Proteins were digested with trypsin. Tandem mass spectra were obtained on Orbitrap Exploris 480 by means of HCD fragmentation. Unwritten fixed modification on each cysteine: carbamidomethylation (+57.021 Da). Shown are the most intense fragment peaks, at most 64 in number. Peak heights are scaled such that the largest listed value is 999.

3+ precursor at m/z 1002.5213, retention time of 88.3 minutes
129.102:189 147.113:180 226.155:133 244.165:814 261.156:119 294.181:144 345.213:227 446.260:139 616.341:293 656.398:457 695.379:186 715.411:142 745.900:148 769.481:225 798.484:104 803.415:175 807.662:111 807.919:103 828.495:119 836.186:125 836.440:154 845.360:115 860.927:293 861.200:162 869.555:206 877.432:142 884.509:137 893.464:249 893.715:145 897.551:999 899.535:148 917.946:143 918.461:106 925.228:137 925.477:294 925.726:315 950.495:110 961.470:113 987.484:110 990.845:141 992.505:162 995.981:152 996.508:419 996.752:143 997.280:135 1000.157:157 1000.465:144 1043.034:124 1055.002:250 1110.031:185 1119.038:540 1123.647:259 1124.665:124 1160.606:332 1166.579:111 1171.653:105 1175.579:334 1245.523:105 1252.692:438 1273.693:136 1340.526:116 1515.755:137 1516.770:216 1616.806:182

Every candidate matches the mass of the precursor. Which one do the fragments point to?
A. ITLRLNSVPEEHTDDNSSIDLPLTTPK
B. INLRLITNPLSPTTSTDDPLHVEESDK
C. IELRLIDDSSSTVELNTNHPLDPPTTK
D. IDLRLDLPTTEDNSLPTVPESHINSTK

A.

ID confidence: confident
Assignments:
* 897.55 = b8
* 244.17 = y2
* 1119.04 = b20²⁺
* 656.40 = y6
* 1252.69 = b11
* 996.51 = prec-H2O³⁺
* 1175.58 = b21²⁺
* 860.93 = b15²⁺
* 1123.65 = b10
* 1055.00 = y19²⁺
* 345.21 = y3
* 769.48 = y7
* 1516.77 = y14 iso1
* 869.56 = a8
* 129.10 = y1-H2O
* 695.38 = b12²⁺
* 1110.03 = b20-H2O²⁺
* 1616.81 = y15
* 147.11 = y1
* 803.42 = b14²⁺
* 995.98 = b18-H2O²⁺
* 745.90 = b13²⁺
* 917.95 = b16²⁺
* 877.43 = y16²⁺
* 446.26 = y4
* 1515.76 = y14
* 884.51 = y8
* 226.16 = y2-H2O
* 961.47 = b17²⁺
* 1166.58 = b21-H2O²⁺
* 1171.65 = y11
* 798.48 = b7